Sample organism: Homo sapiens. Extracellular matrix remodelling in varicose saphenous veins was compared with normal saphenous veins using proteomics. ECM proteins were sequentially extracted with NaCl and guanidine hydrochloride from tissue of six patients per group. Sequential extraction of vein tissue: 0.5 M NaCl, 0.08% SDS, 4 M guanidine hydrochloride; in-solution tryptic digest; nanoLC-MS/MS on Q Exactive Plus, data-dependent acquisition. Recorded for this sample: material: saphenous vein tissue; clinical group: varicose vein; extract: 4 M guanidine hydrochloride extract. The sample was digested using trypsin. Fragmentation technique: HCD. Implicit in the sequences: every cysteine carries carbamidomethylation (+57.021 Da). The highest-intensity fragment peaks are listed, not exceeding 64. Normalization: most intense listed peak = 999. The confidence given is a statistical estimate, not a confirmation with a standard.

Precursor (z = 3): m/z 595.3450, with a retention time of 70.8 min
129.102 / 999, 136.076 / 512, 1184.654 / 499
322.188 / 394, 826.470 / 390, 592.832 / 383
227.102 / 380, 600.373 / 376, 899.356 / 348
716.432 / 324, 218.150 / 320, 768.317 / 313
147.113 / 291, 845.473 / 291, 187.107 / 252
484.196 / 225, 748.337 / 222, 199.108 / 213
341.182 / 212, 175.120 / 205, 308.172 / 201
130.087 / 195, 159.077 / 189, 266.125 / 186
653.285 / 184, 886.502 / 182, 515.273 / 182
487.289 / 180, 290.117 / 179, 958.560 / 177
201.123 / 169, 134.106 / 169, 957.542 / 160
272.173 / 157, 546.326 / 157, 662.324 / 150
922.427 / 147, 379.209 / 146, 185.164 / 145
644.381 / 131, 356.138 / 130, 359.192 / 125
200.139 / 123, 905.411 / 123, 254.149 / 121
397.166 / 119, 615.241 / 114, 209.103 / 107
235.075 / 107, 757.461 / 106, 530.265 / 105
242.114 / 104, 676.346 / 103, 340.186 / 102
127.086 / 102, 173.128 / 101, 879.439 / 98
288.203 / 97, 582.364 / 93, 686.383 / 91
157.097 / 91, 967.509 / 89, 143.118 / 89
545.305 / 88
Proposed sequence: KSATVIPEIEGIKAEAK
Confidence: high, 99%
Theoretical neutral mass: 1783.0091 Da
Bonds covered: 8 of 16
Precursor neutral mass: 1783.013 Da
Order taken from the database: K1-V5, P7-E8, G11-I12, K13-E15
Fragment matches: y1+ +K at 147.11 | y2+ +A at 218.15 | y5+ +KAE at 546.33 | y7+ +GI at 716.43 | y8+ +E at 845.47 | y9+ +I at 958.56 | y11+ +PE at 1184.65 | y11++ at 592.83 | b5+ at 487.29 | b6+ +I at 600.37 | b8+ +PE at 826.47 | y1-H2O+ at 129.10 | y1-NH3+ at 130.09 | y2-H2O+ at 200.14 | y2-NH3+ at 201.12 | b2-NH3+ at 199.11 | b6-H2O+ at 582.36 | int. IPE at 340.19 | int. SATV at 359.19